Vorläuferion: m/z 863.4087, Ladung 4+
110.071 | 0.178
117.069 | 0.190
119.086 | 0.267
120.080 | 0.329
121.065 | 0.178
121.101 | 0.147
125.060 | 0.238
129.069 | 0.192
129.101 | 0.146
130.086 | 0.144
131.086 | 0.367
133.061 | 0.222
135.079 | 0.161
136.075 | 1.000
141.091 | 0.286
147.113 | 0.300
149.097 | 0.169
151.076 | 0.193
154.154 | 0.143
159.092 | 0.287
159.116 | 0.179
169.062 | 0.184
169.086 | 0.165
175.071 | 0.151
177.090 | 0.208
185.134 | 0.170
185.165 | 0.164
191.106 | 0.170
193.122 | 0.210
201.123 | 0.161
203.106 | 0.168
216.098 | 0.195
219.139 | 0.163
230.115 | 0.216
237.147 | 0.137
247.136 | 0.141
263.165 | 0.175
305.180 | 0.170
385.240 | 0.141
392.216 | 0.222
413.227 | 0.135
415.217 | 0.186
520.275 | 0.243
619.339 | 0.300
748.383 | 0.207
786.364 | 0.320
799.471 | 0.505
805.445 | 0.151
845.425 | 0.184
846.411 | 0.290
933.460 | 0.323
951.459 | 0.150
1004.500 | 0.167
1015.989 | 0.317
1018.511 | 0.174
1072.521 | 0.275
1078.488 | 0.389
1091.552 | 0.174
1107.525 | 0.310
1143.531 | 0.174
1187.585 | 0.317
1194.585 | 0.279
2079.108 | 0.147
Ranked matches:
* K(+58.01)DIENQYETQITQIEHEVSSSGQEVQSSAK (long shot)
Ion assignments: 110.071 [imm. H], 129.101 [y1-H2O], 130.086 [y1-NH3], 136.075 [imm. Y], 147.113 [y1], 201.123 [y2-NH3], 305.180 [y3], 392.216 [y4], 415.217 [b3], 520.275 [y5], 619.339 [y6], 748.383 [y7], 786.364 [b6], 933.460 [y9], 1015.989 [y19(2+)], 1072.521 [y20(2+)], 1078.488 [b8], 1107.525 [y11]

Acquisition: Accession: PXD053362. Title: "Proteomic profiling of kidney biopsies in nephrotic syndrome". Organism(s): Homo sapiens. The sample: material: laser-microdissected kidney biopsy tissue (FFPE); clinical group: idiopathic nephrotic syndrome. The peptides result from digestion with trypsin. Spectra were recorded on Orbitrap Exploris 480 using HCD fragmentation.